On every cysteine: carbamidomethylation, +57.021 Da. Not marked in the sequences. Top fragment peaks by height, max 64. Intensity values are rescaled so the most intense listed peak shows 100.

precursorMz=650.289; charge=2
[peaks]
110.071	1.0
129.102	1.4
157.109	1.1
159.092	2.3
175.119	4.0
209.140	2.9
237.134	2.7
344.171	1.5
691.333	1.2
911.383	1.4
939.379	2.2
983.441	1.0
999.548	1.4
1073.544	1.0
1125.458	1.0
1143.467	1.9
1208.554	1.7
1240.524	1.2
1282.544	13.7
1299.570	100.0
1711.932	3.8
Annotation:
mz,ion
157.109,y1-H2O
159.092,immonium W
175.119,y1
344.171,y2-NH3
691.333,y5
911.383,a7
939.379,b7
983.441,y7
1125.458,b8
1143.467,y8
1299.570,precursor
Top hit: RCYEACVWR
Probability: 90%
Also possible: -
Molecular formula: C55H82N18O15S2 | Bond coverage: 5 of 8 | Source protein: Uncharacterized protein (NEMVEDRAFT_v1g248768, A7T626) | Species: Nematostella vectensis | Precursor neutral mass: 1298.563 Da

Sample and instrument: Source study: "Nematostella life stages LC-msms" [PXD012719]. Origin (species): Nematostella vectensis. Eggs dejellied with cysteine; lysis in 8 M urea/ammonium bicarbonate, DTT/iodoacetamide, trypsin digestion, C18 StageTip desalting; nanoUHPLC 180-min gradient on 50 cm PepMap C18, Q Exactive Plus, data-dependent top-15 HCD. The proteins had been digested by trypsin. Fragments with a clear isotope pattern were recalculated as singly charged ions.